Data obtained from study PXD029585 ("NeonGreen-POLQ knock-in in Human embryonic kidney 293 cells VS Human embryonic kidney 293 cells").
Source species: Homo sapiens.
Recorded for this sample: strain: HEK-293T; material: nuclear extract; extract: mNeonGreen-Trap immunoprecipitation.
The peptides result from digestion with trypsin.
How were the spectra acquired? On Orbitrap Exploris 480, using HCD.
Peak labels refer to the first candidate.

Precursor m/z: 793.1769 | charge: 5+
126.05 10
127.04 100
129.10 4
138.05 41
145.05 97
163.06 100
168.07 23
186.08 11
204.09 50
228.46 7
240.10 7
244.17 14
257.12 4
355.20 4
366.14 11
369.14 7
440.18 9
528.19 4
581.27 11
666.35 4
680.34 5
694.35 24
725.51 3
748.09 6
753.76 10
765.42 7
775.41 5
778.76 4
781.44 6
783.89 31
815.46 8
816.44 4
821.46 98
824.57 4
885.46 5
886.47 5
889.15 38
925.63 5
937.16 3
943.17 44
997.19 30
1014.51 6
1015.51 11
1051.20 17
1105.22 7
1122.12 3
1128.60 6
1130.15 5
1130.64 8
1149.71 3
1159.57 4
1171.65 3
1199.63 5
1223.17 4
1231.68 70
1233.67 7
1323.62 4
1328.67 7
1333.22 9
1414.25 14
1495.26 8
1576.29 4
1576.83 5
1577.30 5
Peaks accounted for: 821.46 = Y1+++; 1231.68 = Y1++; 204.09 = ox HexNAc; 943.17 = Y3+++; 138.05 = ox HexNAc fragment; 889.15 = Y2+++; 997.19 = Y4+++; 168.07 = ox HexNAc-2H2O; 1051.20 = Y5+++; 1414.25 = Y3++; 186.08 = ox HexNAc-H2O; 366.14 = ox HexHexNAc; 753.76 = Y0+++; 1333.22 = Y2++; 1130.64 = Y0++ iso1; 1495.26 = Y4++; 925.63 = y8; 1130.15 = Y0++; 1576.29 = Y5++; 129.10 = y1-H2O; 528.19 = ox Hex2HexNAc; 824.57 = y7; 725.51 = y6; 1149.71 = y10
Candidate peptides:
1) WDRIAPASN[+1702.5813]VSHTVVLRPLK (0.90)
Source protein: Translocon-associated protein subunit beta (SSR2, P43308); Residues whose order the peaks leave open: W1-V10, S11-H12, V15-K20